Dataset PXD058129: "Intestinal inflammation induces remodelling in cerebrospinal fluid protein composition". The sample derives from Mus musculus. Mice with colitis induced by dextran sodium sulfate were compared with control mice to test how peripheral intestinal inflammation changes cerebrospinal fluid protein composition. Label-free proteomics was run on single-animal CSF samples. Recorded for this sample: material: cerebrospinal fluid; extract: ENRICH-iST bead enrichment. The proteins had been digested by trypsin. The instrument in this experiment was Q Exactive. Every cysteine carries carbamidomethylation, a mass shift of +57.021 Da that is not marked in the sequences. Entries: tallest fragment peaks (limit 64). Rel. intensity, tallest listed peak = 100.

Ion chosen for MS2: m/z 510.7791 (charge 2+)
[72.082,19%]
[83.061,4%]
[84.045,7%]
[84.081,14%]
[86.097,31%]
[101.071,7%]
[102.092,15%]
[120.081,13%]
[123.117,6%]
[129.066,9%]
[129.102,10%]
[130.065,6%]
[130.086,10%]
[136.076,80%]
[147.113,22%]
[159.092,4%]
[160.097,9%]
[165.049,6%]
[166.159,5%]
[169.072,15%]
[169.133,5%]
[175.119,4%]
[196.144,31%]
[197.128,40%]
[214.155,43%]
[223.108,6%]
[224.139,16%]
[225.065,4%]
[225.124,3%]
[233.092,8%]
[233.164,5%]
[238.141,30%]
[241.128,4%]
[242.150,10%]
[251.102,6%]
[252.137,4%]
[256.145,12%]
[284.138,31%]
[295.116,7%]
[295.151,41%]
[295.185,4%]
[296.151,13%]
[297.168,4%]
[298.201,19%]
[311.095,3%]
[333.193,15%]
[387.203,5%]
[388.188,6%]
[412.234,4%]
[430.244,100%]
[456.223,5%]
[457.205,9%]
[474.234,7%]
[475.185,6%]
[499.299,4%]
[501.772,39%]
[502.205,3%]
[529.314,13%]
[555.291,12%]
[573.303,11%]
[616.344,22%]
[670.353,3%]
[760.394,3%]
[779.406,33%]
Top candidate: QIYSVPWK - high
Modifications: none
Elemental formula: C50H73N11O12
Precursor mass error: -0.4 ppm
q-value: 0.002
From protein: Cystatin-C (Cst3, P21460)
Protein positions: 120-127
Taxon: Mus musculus
Order not fixed by the main ion series: Q1-I2
Assignments: y1 = 147.113; y2 = 333.193; y3 = 430.244; y4 = 529.314; y5 = 616.344; y6 = 779.406; b2 = 242.150; y1-18 = 129.102; y1-17 = 130.086; y3-18 = 412.234; b2-18 = 224.139; b2-17 = 225.124; b3-18 = 387.203; b3-17 = 388.188; b4-18 = 474.234; b5-18 = 573.303; b6-18 = 670.353; a1 = 101.071; a2 = 214.155; precursor-18^2 = 501.772; internal VP-28 = 169.133; internal VP = 197.128; internal YS-28 = 223.108; internal YS-18 = 233.092; internal YS = 251.102; internal PW-28 = 256.145; internal PW = 284.138; immonium V = 72.082; immonium Q-17 = 84.045; immonium K-17 = 84.081; immonium L/I = 86.097; immonium Y = 136.076; immonium W = 159.092